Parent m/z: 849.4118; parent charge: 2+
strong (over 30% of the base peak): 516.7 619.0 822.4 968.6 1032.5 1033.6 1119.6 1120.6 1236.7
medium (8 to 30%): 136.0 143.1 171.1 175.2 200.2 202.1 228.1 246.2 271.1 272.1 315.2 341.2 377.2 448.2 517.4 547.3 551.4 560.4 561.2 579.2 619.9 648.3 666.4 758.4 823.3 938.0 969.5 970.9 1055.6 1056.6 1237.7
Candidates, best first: {"GLTSGYSPLGAM(+15.99)VASDR": "secure"}
Mass error: +0.0 ppm
Matched intensity: 57%
Backbone bonds with an ion: 9 of 16
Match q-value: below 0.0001
Residues the ladder does not order: G1-L2, S4-Y6, P8-L9, G10-M12, S15-D16
Peaks accounted for: 175.2: y1, 377.2: y3, 448.2: y4, 547.3: y5, 822.4: y8, 1032.5: y10, 516.7: y10^2, 1119.6: y11, 560.4: y11^2, 171.1: b2, 272.1: b3, 579.2: b6, 666.4: b7, 341.2: b4-H2O, 561.2: b6-H2O, 648.3: b7-H2O, 143.1: a2, 551.4: a6 or y11-H2O^2, 136.0: imm. Y, 823.3: y8 isotope, 1033.6: y10 isotope, 1120.6: y11 isotope

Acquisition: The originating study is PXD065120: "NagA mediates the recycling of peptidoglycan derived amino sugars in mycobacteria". Species sampled: Mycolicibacterium smegmatis. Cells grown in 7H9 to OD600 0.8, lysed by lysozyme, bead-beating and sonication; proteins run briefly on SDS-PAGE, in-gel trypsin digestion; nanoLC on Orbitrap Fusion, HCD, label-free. Experimental condition: material: whole cells; medium: Middlebrook 7H9; time: mid-exponential phase (OD600 0.8); genotype: wild type. Protease for the digest: trypsin. For these measurements the instrument was Orbitrap Fusion. Fragments were measured at unit resolution, so match them within 0.5 m/z.